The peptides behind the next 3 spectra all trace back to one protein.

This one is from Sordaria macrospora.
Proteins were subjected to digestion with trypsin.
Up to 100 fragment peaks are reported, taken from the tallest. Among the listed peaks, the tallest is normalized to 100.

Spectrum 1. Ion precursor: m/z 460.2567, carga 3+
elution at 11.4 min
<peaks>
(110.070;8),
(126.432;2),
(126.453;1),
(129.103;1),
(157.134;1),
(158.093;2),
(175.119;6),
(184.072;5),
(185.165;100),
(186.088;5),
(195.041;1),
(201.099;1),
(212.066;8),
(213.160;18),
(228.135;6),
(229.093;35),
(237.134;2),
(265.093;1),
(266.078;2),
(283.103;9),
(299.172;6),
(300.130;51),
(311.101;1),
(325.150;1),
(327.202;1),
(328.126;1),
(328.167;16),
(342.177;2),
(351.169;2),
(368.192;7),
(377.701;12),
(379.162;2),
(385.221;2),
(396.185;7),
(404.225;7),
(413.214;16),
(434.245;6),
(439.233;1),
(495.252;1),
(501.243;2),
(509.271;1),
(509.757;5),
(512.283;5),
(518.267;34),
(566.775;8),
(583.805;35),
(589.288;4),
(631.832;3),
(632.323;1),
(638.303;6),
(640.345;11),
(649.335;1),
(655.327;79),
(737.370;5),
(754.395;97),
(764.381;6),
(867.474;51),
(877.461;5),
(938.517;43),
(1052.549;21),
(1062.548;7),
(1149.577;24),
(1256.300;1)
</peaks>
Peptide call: VINNAIVHNTQR [0.99]
What each peak is:
175.119: y1
404.225: y3
518.267: y4
655.327: y5
328.167: y5^2
754.395: y6
377.701: y6^2
867.474: y7
434.245: y7^2
938.517: y8
1052.549: y9
583.805: y10^2
640.345: y11^2
213.160: b2
327.202: b3
512.283: b5
158.093: y1-NH3
501.243: y4-NH3
638.303: y5-NH3
737.370: y6-NH3
1149.577: y10-NH3
631.832: y11-NH3^2
495.252: b5-NH3
185.165: a2
186.088: internal NA
201.099: internal NN-CO
228.135: internal IN
229.093: internal NN
237.134: internal VH
299.172: internal NAI
300.130: internal NNA
342.177: internal INN
413.214: internal INNA
110.070: Imm-H

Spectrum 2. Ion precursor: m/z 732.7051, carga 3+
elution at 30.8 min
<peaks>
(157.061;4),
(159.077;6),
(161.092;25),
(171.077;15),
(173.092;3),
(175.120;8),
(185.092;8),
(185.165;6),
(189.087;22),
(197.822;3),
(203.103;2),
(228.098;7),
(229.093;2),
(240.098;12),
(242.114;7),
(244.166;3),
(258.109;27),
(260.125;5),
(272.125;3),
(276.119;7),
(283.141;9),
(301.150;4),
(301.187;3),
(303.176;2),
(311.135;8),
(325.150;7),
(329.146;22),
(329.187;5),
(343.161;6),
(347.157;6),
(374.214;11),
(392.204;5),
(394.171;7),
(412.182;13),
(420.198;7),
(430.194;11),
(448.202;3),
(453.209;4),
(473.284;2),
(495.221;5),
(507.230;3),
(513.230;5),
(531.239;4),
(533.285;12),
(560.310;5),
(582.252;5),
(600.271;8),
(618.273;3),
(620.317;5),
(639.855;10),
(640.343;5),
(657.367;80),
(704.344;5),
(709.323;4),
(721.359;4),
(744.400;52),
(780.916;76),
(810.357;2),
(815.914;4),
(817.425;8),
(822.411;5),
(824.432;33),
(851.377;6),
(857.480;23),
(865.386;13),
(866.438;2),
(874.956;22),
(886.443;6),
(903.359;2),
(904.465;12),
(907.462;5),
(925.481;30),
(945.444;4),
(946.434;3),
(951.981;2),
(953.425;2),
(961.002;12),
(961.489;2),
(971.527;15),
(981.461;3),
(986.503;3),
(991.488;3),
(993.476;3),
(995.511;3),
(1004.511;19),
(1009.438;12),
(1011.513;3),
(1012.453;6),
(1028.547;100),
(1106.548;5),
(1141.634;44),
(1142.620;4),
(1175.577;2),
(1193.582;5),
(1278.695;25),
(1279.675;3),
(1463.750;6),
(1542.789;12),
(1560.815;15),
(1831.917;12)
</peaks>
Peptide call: TSSATTSPGQHLGNLSPSVAQR [0.99]
What each peak is:
175.120: y1
303.176: y2
374.214: y3
473.284: y4
560.310: y5
657.367: y6
329.187: y6^2
744.400: y7
857.480: y8
971.527: y9
1028.547: y10
1141.634: y11
1278.695: y12
639.855: y12^2
1463.750: y14
1560.815: y15
780.916: y15^2
824.432: y16^2
874.956: y17^2
925.481: y18^2
961.002: y19^2
1004.511: y20^2
189.087: b2
276.119: b3
347.157: b4
448.202: b5
1011.513: b21^2
640.343: y6-NH3
815.914: y16-NH3^2
866.438: y17-NH3^2
1831.917: y18-H2O
951.981: y19-H2O^2
995.511: y20-H2O^2
171.077: b2-H2O
258.109: b3-H2O
329.146: b4-H2O
430.194: b5-H2O
531.239: b6-H2O
618.273: b7-H2O
161.092: a2
159.077: internal SA
173.092: internal AT
185.092: internal SP
203.103: internal TT
242.114: internal SPG
260.125: internal SAT
272.125: internal SPS
283.141: internal PGQ
343.161: internal TSPG
420.198: internal PGQH
533.285: internal PGQHL

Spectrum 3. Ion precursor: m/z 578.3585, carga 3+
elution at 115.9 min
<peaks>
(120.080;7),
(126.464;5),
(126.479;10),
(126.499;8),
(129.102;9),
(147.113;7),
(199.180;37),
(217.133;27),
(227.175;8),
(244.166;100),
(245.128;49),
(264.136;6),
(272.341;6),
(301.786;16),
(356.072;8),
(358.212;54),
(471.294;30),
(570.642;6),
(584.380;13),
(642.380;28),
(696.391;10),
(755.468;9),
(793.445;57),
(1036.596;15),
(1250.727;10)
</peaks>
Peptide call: LLPFILPPSLGLLDPK [0.99]
What each peak is:
147.113: y1
244.166: y2
642.380: y6
755.468: y7
1036.596: y10
227.175: b2
471.294: b4
584.380: b5
129.102: y1-H2O
199.180: a2
217.133: internal PF-CO
245.128: internal PF
358.212: internal LPF
120.080: Imm-F

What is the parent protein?
FAD/NAD(P)-binding domain-containing protein (SMACR_08516, A0A8S8ZU78).

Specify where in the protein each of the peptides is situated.
TSSATTSPGQHLGNLSPSVAQR (6-27), LLPFILPPSLGLLDPK (282-297), VINNAIVHNTQR (385-396).

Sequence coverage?
Coverage: 50 of 679 residues, 7%.